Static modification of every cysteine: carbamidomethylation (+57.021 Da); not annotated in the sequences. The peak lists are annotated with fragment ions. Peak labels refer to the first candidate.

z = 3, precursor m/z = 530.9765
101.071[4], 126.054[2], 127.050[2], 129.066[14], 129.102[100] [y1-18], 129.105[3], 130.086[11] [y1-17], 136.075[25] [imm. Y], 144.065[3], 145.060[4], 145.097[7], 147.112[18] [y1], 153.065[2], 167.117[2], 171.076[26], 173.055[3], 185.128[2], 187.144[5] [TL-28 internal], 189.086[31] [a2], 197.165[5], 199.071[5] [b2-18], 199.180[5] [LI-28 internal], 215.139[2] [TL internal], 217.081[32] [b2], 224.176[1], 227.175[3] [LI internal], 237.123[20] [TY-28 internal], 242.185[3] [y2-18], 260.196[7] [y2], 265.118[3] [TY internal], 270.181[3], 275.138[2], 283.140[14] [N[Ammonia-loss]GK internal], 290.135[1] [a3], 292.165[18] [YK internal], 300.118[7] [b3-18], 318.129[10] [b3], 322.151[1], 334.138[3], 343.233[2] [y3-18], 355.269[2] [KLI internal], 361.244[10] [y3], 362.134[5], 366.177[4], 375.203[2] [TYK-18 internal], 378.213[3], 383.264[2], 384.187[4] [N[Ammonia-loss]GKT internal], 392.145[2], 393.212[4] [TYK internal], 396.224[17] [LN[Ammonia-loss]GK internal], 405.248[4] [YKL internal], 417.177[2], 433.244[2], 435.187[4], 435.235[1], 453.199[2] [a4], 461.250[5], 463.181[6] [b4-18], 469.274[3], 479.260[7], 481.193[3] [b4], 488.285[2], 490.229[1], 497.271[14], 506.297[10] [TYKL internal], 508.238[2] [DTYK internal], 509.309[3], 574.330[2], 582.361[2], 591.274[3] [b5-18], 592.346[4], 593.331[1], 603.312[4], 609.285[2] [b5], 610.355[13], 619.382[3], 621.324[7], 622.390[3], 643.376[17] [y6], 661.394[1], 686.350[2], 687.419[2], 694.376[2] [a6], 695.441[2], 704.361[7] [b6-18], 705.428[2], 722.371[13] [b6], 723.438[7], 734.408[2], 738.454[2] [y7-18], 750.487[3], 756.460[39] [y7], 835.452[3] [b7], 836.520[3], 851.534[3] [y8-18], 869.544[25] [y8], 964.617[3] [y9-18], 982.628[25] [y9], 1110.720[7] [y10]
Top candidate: TDTYKLILN[Ammonia-loss]GKTLK
P(correct): 70%
Alternatives: something unlisted, 30%

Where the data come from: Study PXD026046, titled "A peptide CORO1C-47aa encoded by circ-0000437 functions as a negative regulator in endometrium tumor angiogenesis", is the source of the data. The sample was sourced from Homo sapiens. Proteins bound to the tagged peptide were pulled down from two endometrial cancer cell lines with anti-HA antibody and compared with IgG control pull-downs to find interaction partners. Sample details: strain: HEC-1-B; material: cells; treatment: IgG control immunoprecipitation. Protease used: trypsin. Measured on LTQ Orbitrap Elite (HCD).